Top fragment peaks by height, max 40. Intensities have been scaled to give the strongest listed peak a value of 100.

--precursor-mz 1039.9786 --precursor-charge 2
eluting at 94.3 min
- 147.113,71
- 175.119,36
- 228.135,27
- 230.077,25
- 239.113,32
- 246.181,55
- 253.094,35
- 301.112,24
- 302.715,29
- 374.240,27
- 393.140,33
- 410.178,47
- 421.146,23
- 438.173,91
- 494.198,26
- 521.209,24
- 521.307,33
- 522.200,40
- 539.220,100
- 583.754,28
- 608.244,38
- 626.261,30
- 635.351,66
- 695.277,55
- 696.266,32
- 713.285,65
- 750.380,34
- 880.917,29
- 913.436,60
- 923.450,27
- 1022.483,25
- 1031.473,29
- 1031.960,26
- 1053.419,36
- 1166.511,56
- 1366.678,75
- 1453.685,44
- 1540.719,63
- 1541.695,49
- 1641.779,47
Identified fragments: y1 +K at 147.113, y2 +V at 246.181, y3 +Q at 374.240, y4 +F at 521.307, y5 +N at 635.351, y6 +D at 750.380, y7 +Y at 913.436, y11 at 1366.678, y12 +S at 1453.685, y13 +S at 1540.719, y14 +T at 1641.779, b3 +NAD at 301.112, b4 +H at 438.173, b5 +T at 539.220, b6 +S at 626.261, b7 +S at 713.285, b10 +PEN at 1053.419, b11 +I at 1166.511, b11^2 at 583.754, y15-18^2 at 880.917, b4-17 at 421.146, b5-18 at 521.209, b5-17 at 522.200, b6-18 at 608.244, b7-18 at 695.277, b7-17 at 696.266, a4 at 410.178, precursor-17^2 at 1031.473, internal-NI at 228.135, internal-DN at 230.077, internal-HT at 239.113, internal-DH at 253.094, internal-YDN at 393.140
Possible peptides:
1. NADHTSSPENIYDNFQVK [99%]
Monoisotopic mass: 2077.9341 Da
Mass error: +4.1 ppm
Explained intensity: 87%
Backbone bonds with an ion: 13 of 17
Taxon: Caenorhabditis elegans

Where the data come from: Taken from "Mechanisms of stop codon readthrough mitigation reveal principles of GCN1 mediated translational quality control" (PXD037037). The study's record names Caenorhabditis elegans and Homo sapiens. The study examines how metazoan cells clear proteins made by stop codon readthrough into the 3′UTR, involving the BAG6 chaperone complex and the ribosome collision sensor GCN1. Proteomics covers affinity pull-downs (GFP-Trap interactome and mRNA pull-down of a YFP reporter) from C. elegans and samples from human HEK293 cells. Digestion enzyme: trypsin. Instrument: Q Exactive HF (fragmentation by HCD).